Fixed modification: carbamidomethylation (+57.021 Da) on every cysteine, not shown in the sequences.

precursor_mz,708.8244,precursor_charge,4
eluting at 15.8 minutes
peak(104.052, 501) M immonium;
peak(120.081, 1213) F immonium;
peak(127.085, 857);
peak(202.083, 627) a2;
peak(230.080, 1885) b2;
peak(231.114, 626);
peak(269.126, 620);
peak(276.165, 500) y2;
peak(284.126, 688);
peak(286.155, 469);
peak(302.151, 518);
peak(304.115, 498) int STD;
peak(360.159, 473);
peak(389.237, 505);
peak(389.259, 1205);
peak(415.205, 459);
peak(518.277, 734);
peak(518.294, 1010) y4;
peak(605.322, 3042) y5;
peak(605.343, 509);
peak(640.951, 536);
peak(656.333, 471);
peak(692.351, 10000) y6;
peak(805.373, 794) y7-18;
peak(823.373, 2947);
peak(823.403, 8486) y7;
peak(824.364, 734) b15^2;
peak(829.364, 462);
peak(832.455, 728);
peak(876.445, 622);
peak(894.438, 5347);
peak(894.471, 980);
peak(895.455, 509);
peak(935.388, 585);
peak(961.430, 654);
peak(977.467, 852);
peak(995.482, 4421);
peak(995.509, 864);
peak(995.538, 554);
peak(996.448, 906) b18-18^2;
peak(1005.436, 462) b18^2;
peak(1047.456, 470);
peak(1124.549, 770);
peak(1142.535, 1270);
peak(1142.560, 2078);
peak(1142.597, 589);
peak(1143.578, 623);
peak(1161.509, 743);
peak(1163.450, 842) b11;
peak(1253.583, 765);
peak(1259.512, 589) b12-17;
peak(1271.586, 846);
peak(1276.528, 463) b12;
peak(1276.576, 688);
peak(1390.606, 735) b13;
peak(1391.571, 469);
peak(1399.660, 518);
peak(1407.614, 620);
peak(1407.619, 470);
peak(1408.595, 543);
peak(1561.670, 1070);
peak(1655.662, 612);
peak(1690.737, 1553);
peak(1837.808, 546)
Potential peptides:
1) NDSNSSTDRDALNKEFSQMSSELTR (probable)
Modified residues: none; Precursor error: +2.0 ppm; Cleavages seen: 10 of 24; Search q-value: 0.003; Precursor neutral mass: 2831.268 Da; Residues whose order the peaks leave open: N1-D2, S3-A11, K14-E15, F16-Q18, E22-L23, T24-R25

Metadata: Taxonomy: Pseudomonas syringae. Secretome of Pseudomonas syringae pv. actinidiae biovar 3 was compared after 24 h in hrp-inducing minimal medium with or without kiwifruit or tomato leaf extract. The study asks how plant signals and temperature affect type III secretion and protein secretion. The peptides come from proteins digested with trypsin. Acquisition instrument: TripleTOF 5600.